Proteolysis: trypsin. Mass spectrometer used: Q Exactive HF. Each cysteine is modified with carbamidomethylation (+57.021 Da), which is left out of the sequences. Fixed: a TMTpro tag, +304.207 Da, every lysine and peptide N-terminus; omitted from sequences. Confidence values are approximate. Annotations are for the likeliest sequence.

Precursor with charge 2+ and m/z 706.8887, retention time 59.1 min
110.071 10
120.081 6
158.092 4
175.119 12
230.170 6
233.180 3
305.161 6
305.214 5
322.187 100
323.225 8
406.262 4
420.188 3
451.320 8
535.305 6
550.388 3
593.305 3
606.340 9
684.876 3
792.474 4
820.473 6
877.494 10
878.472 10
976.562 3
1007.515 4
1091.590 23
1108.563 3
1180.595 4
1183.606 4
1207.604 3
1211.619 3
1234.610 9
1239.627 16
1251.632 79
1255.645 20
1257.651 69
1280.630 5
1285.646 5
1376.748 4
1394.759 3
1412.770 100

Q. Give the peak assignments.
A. y1 175.119, y2 322.187, y5 593.305, y8 878.472, y9 1007.515, b1 406.262, b2 535.305, b3 606.340, b5 820.473, b6 877.494, b7 976.562, b8 1091.590, y1-17 158.092, y2-17 305.161, y3-17 420.188, a5 792.474, parent 1412.770, immonium F 120.081, whole tag 305.214

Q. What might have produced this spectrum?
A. TEATIGVDFR
Estimated confidence: confident, 99%
Lower-ranked matches: nothing close